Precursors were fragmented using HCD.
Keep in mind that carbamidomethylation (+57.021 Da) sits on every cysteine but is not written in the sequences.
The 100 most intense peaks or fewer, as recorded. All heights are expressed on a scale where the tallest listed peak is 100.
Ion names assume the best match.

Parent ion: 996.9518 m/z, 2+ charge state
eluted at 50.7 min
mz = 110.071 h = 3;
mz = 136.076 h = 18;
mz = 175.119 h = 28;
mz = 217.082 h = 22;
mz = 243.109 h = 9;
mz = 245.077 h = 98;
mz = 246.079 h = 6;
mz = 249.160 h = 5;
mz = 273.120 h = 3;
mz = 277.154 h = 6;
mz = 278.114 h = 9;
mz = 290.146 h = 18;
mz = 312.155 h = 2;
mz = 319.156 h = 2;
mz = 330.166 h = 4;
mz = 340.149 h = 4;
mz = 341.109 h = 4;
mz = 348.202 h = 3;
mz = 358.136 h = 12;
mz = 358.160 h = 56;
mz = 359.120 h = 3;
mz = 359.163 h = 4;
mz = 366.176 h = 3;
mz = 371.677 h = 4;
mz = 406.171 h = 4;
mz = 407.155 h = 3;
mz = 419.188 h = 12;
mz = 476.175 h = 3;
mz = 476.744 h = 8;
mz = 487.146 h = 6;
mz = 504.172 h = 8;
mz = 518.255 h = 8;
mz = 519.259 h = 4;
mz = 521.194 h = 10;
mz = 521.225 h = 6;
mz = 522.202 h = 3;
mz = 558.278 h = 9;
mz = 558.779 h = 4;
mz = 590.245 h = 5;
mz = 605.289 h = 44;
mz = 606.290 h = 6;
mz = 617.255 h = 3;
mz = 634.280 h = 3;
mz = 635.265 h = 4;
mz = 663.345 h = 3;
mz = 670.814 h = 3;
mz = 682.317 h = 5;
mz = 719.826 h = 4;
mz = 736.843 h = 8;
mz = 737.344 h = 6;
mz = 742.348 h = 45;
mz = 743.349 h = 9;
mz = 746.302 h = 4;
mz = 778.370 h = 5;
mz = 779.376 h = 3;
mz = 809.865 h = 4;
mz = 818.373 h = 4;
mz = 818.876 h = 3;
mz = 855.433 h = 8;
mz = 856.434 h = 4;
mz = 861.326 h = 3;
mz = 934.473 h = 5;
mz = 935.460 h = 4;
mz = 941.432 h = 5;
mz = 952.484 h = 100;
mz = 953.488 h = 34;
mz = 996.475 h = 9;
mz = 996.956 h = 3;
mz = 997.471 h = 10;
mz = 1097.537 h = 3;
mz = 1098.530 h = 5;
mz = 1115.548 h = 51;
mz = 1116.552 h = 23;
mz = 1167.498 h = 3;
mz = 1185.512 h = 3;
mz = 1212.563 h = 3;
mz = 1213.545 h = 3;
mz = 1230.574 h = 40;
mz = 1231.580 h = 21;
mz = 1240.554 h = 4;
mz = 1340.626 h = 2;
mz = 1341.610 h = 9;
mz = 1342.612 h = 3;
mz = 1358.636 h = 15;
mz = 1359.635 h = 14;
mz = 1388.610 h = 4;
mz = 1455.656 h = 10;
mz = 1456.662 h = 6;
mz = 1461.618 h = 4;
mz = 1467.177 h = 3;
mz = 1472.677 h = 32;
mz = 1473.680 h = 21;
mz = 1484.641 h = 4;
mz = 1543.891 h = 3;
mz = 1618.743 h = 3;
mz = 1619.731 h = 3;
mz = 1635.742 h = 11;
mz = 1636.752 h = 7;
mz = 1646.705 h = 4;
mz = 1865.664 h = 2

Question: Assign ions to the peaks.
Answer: 175.119: y1 +R | 290.146: y2 +D | 419.188: y3 +E | 518.255: y4 +V | 605.289: y5 +S | 742.348: y6 +H | 855.433: y7 +I | 952.484: y8 +P | 476.744: y8^2 | 1115.548: y9 +Y | 558.278: y9^2 | 1230.574: y10 +D | 1358.636: y11 +Q | 1472.677: y12 +N | 736.843: y12^2 | 1635.742: y13 +Y | 818.373: y13^2 | 245.077: b2 +DE | 358.160: b3 +L | 521.225: b4 +Y | 635.265: b5 +N | 1388.610: b11 | 273.120: y2-NH3 | 934.473: y8-H2O | 935.460: y8-NH3 | 1097.537: y9-H2O | 1098.530: y9-NH3 | 1212.563: y10-H2O | 1213.545: y10-NH3 | 1340.626: y11-H2O | 1341.610: y11-NH3 | 670.814: y11-H2O^2 | 1455.656: y12-NH3 | 809.865: y13-NH3^2 | 340.149: b3-H2O | 617.255: b5-H2O | 746.302: b6-NH3 | 861.326: b7-NH3 | 217.082: a2 | 330.166: a3 | 996.956: precursor^2 | 243.109: internal-NQ | 249.160: internal-LY-CO | 277.154: internal-LY | 278.114: internal-YN | 348.202: internal-PIH | 358.136: internal-NQD | 406.171: internal-YNQ | 407.155: internal-QDY | 519.259: internal-LYNQ | 663.345: internal-PIHSVE | 110.071: H immonium | 136.076: Y immonium | 246.079: b2 M+1 | 359.163: b3 M+1 | 558.779: y9^2 M+1 | 606.290: y5 M+1 | 737.344: y12^2 M+1 | 743.349: y6 M+1 | 818.876: y13^2 M+1 | 856.434: y7 M+1 | 953.488: y8 M+1 | 1116.552: y9 M+1 | 1231.580: y10 M+1 | 1342.612: y11-NH3 M+1 | 1359.635: y11 M+1 | 1456.662: y12-NH3 M+1 | 1473.680: y12 M+1 | 1636.752: y13 M+1

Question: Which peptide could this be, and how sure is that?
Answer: DELYNQDYPIHSVEDR
Confidence in the match: 0.99

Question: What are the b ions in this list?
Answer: b2, b3, b4, b5 and b11.

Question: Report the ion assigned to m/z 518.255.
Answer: m/z 518.255: y4, the last 4 residues (VEDR), charge 1+.